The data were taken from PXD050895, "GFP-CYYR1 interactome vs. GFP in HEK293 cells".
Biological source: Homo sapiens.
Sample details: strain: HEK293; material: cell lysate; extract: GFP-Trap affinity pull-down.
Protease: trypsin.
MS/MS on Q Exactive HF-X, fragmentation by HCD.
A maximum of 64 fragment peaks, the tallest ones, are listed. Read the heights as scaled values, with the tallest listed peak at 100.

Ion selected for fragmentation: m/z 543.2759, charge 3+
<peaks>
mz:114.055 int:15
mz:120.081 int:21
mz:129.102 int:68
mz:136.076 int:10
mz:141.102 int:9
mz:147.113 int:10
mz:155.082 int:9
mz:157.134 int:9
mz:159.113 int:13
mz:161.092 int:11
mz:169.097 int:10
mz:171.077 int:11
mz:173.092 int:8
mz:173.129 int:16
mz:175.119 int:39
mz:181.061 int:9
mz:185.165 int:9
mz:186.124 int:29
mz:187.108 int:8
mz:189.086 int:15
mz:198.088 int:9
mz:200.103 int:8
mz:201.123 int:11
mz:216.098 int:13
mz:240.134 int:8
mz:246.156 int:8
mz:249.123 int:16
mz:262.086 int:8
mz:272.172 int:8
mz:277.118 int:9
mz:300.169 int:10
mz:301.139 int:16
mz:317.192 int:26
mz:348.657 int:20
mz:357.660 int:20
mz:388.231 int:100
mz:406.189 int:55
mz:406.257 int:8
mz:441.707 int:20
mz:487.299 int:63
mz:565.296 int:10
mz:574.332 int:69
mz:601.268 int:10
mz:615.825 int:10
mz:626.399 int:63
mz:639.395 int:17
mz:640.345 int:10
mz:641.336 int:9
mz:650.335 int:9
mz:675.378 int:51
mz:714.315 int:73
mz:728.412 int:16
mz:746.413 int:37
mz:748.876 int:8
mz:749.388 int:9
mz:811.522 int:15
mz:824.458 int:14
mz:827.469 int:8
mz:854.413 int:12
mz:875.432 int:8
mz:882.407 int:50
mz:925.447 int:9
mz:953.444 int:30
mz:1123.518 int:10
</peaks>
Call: (+42.01)-ASQNRDPAATSVAAAR
Confidence: 0.99
Elemental formula: C65H110N24O25 | Theoretical neutral mass: 1626.8074 Da | Precursor mass error: -0.9 ppm | Backbone bonds with an ion: 12 of 15 | From protein: Ubiquitin-conjugating enzyme E2 C (UBE2C, O00762) | Neutral mass: 1626.806 Da | Order not shown by the fragments: S2-Q3, N4-D6
Fragment annotation:
<peaks>
mz:114.055 int:15 b1
mz:120.081 int:21 unassigned
mz:129.102 int:68 unassigned
mz:136.076 int:10 unassigned
mz:141.102 int:9 internal PA-CO
mz:147.113 int:10 unassigned
mz:155.082 int:9 unassigned
mz:157.134 int:9 unassigned
mz:159.113 int:13 internal SV-CO
mz:161.092 int:11 internal TS-CO
mz:169.097 int:10 internal PA
mz:171.077 int:11 internal TS-H2O
mz:173.092 int:8 a2
mz:173.129 int:16 unassigned
mz:175.119 int:39 y1
mz:181.061 int:9 unassigned
mz:185.165 int:9 unassigned
mz:186.124 int:29 unassigned
mz:187.108 int:8 internal SV
mz:189.086 int:15 internal TS
mz:198.088 int:9 internal SQ-H2O
mz:200.103 int:8 unassigned
mz:201.123 int:11 unassigned
mz:216.098 int:13 internal SQ
mz:240.134 int:8 internal PAA
mz:246.156 int:8 y2
mz:249.123 int:16 unassigned
mz:262.086 int:8 unassigned
mz:272.172 int:8 unassigned
mz:277.118 int:9 unassigned
mz:300.169 int:10 y3-NH3
mz:301.139 int:16 unassigned
mz:317.192 int:26 y3
mz:348.657 int:20 b6-H2O++
mz:357.660 int:20 b6++
mz:388.231 int:100 y4
mz:406.189 int:55 b7++
mz:406.257 int:8 unassigned
mz:441.707 int:20 b8++
mz:487.299 int:63 y5
mz:565.296 int:10 unassigned
mz:574.332 int:69 y6
mz:601.268 int:10 unassigned
mz:615.825 int:10 unassigned
mz:626.399 int:63 unassigned
mz:639.395 int:17 unassigned
mz:640.345 int:10 unassigned
mz:641.336 int:9 y13-H2O++
mz:650.335 int:9 y13++
mz:675.378 int:51 y7
mz:714.315 int:73 b6
mz:728.412 int:16 unassigned
mz:746.413 int:37 y8
mz:748.876 int:8 y15-H2O++
mz:749.388 int:9 unassigned
mz:811.522 int:15 unassigned
mz:824.458 int:14 unassigned
mz:827.469 int:8 unassigned
mz:854.413 int:12 a8
mz:875.432 int:8 unassigned
mz:882.407 int:50 b8
mz:925.447 int:9 a9
mz:953.444 int:30 b9
mz:1123.518 int:10 b11-H2O
</peaks>